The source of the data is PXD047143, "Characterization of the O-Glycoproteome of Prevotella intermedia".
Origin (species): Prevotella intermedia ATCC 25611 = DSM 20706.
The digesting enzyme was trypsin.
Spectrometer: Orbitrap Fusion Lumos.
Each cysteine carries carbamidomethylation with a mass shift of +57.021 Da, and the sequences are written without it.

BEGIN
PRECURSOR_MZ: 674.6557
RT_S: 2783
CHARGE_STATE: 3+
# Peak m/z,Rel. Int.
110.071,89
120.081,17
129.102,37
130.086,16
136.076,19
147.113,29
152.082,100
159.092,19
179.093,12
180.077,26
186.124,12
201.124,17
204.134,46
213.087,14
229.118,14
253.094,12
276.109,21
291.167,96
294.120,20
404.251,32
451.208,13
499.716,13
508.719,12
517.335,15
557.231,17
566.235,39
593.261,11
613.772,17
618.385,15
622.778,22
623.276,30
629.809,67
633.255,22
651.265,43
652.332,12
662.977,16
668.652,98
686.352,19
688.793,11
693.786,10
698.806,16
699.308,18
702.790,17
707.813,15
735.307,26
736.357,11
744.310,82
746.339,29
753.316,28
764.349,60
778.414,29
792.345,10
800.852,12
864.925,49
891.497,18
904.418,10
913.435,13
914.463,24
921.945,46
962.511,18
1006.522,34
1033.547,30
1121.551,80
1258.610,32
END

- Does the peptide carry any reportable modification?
  Yes, the following: acetylation on the N-terminus.

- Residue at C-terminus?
  That is lysine (K).

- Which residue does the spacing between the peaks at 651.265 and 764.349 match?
  Delta = 113.084; match: leucine or isoleucine (L/I) (residue mass 113.084).

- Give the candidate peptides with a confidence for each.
  [+42.0106]-HNGGGWLHDDLCTLLSGK
Confidence in the match: 0.85
Next best: anything else (0.15)

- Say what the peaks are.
  147.113 (y1+), 204.134 (y2+), 291.167 (y3+), 404.251 (y4+), 517.335 (y5+), 618.385 (y6+), 778.414 (y7+), 891.497 (y8+), 1006.522 (y9+), 1121.551 (y10+), 1258.610 (y11+), 629.809 (y11++), 686.352 (y12++), 864.925 (y16++), 921.945 (y17++), 180.077 (b1+), 294.120 (b2+), 651.265 (b6+), 764.349 (b7+), 451.208 (b8++), 508.719 (b9++), 566.235 (b10++), 622.778 (b11++), 702.790 (b12++), 753.316 (b13++), 129.102 (y1-H2O+), 130.086 (y1-NH3+), 186.124 (y2-H2O+), 913.435 (y17-NH3++), 276.109 (b2-H2O+), 633.255 (b6-H2O+), 746.339 (b7-H2O+), 499.716 (b9-H2O++), 557.231 (b10-H2O++), 613.772 (b11-H2O++), 693.786 (b12-H2O++), 744.310 (b13-H2O++), 800.852 (b14-H2O++), 152.082 (a1+), 736.357 (a7+), 668.652 (p-H2O+++), 201.124 (int(LS)), 229.118 (int(DL)), 253.094 (int(HD)), 110.071 (immonium H), 159.092 (immonium W), 623.276 (b11++ isotope)

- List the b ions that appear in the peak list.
  b1, b2, b6, b7, b8, b9, b10, b11, b12 and b13.

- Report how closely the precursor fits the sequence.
  The m/z should be 674.6548 in theory, so the error is +1.4 ppm.

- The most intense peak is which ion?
  The ion observed at m/z 152.082 is a1+. It represents the first residue (H), charge 1+, minus CO.